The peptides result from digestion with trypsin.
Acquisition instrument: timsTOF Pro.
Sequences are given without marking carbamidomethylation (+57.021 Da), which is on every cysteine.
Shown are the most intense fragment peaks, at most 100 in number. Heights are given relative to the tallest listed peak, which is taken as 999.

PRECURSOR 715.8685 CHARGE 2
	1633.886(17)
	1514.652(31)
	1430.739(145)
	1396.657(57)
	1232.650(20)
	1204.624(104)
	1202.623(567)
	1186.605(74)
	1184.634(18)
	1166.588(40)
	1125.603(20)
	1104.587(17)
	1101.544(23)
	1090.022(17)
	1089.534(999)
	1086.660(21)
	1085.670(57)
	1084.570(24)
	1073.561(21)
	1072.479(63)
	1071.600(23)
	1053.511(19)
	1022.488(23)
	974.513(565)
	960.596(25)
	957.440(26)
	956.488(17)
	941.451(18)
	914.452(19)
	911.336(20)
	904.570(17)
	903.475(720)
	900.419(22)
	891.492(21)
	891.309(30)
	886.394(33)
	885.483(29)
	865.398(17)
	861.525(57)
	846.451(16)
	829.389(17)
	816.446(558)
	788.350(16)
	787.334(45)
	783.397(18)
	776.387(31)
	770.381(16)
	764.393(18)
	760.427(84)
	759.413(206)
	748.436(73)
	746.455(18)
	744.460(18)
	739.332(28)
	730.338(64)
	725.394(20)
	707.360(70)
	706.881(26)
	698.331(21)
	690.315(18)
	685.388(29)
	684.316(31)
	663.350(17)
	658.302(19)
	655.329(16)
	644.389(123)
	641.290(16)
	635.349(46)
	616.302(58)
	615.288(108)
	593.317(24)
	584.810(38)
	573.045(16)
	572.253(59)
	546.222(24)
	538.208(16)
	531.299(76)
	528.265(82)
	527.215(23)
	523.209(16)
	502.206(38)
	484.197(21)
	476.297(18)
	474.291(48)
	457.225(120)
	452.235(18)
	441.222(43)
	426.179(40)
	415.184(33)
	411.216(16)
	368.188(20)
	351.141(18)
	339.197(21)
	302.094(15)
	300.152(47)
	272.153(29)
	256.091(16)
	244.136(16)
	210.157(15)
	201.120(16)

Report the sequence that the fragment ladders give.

The 2+ precursor at m/z 715.8685 corresponds to a neutral mass of 1429.722 Da.

Beginning at water plus a proton (19.018), read the y ions from the C-terminus:
y? 474.291: +455.273 = an unread stretch
y? 531.299: +57.008 = G
y? 644.389: +113.090 = L/I
y? 759.413: +115.024 = D
y? 816.446: +57.033 = G
y? 903.475: +87.029 = S
y? 974.513: +71.038 = A
y? 1089.534: +115.021 = D
y? 1202.623: +113.089 = L/I
Between the last y ion and the whole peptide (MH+): 228.11 = maybe D + L/I, or E + V, or M + P; order not shown

Starting from a proton (1.007), the b series reads from the N-terminus:
b? 457.225: +456.218 = an unread stretch
b? 528.265: +71.040 = A
b? 615.288: +87.023 = S
b? 787.334: +172.046 = maybe D + G; order not shown
b? 900.419: +113.085 = L/I
b? 957.440: +57.021 = G
b? 1072.479: +115.039 = D
(MH+ - H2O) less the final b ion: 340.24 = an unread stretch

The steps fix [gap 228.11]LDASGDLGD[gap 340.24], where a mass stands for residues that they leave open. Mass does not tell L from I, so L stands for either.

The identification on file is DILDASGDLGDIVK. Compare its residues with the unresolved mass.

The gap of 228.11 is DI, calculated 228.111.
The gap of 340.24 is IVK, calculated 340.247.
Total: 1429.730 Da calculated, 1429.722 Da from the precursor.

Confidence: 0.99
Annotated peaks: a2 = 201.120, int(LDA) = 300.152, y9²⁺ = 452.235, b4 = 457.225, y4 = 474.291, b5 = 528.265, y5 = 531.299, b6 = 615.288, y6 = 644.389, p-H2O²⁺ = 706.881, p-NH3²⁺ = 707.360, y7 = 759.413, b8 = 787.334, y8 = 816.446, y9-H2O = 885.483, b9 = 900.419, y9 = 903.475, y10-H2O = 956.488, b10 = 957.440, y10 = 974.513, b11 = 1072.479, y11 = 1089.534, y12-H2O = 1184.634, y12 = 1202.623